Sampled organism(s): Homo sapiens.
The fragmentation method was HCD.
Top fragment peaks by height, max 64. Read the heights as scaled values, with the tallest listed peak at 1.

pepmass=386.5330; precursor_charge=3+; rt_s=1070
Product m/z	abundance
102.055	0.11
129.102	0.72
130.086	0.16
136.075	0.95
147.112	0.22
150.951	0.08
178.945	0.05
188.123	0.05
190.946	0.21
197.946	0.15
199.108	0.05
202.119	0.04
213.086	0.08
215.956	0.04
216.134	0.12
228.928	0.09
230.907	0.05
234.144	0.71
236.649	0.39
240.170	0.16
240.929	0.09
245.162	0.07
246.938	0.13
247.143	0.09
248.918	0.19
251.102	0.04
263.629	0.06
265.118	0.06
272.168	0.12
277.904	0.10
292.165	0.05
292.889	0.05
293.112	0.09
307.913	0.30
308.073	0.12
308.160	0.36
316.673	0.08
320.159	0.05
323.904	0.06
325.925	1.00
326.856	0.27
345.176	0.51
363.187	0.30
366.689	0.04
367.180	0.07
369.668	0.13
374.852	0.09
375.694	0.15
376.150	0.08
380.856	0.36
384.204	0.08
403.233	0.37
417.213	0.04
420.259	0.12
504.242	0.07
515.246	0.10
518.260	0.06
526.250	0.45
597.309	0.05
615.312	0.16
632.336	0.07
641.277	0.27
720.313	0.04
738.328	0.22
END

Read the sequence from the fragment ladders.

Precursor m/z 386.5330 at 3+ works out to 1156.577 Da neutral mass.

Here is the y series, read from the C-terminus and starting from water plus a proton (19.018):
y1 147.112: +128.094 = K
y2 234.144: +87.032 = S
y3 363.187: +129.043 = E
y4 526.250: +163.063 = Y
y5 641.277: +115.027 = D
y6 738.328: +97.051 = P
MH+ - last y ion: 419.26 = a gap (residues unknown)

b ions in order from the N-terminus, measured from a proton (1.007):
b(n) 420.259: +419.252 = a gap (residues unknown)
b(n) 632.336: +212.077 = possibly D + P (order not shown)

These steps get as far as [gap 419.252]PDYESK, leaving the gaps open.

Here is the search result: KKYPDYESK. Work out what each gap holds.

Gap 419.252 -> KKY (419.253)
Peptide mass: 1156.576 Da (calculated).

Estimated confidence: 99%
Identified fragments:
y1 147.112
y2 234.144
y3 363.187
y4 526.250
y4²⁺ 263.629
y5 641.277
y6 738.328
y6²⁺ 369.668
y8²⁺ 515.246
b2²⁺ 129.102
b3 420.259
b5 632.336
b5²⁺ 316.673
y1-NH3 130.086
y2-H2O 216.134
y3-H2O 345.176
y6-H2O 720.313
b2-NH3 240.170
b3-NH3 403.233
b3-NH3²⁺ 202.119
b5-NH3 615.312
b5-NH3²⁺ 308.160
precursor-NH3³⁺ 380.856
internal PD 213.086
internal YE-CO 265.118
internal KY 292.165
internal YE 293.112
internal YPD 376.150
internal KYPD 504.242
Imm-E 102.055
Imm-Y 136.075